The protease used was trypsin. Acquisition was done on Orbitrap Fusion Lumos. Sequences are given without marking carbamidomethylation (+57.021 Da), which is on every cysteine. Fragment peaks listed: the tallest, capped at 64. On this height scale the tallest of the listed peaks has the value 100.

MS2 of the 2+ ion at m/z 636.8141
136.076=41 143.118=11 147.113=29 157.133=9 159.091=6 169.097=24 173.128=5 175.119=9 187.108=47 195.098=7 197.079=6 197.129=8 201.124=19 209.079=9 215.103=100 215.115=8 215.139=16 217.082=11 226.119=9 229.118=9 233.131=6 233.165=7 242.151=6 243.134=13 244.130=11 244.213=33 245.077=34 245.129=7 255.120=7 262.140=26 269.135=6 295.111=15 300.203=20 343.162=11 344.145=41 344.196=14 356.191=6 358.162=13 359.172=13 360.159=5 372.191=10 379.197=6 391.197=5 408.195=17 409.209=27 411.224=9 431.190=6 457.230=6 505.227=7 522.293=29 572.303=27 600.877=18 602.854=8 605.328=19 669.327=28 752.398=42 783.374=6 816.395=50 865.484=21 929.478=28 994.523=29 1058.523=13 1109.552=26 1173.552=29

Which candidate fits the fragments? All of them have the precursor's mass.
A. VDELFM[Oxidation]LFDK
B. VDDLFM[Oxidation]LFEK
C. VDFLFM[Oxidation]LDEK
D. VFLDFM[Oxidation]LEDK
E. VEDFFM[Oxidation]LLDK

VDELFM[Oxidation]LFDK, labeled A. How many b and y ions match? 12 for A, 4 for B, 4 for C, 3 for D and 6 for E.

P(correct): 99%
Matched peaks: 147.113 is y1, 187.108 is a2, 215.103 is b2, 215.139 is internal-EL-28, 217.082 is internal-DE-28, 243.134 is internal-EL, 244.130 is y2-18, 245.077 is internal-DE, 262.140 is y2, 295.111 is internal-FM[Oxidation], 344.145 is b3, 358.162 is internal-DEL, 391.197 is y3-18, 408.195 is internal-LFM[Oxidation], 409.209 is y3, 457.230 is b4, 505.227 is internal-DELF, 522.293 is y4, 605.328 is y5-64, 669.327 is y5, 752.398 is y6-64, 816.395 is y6, 865.484 is y7-64, 929.478 is y7, 994.523 is y8-64, 1058.523 is y8, 1109.552 is y9-64, 1173.552 is y9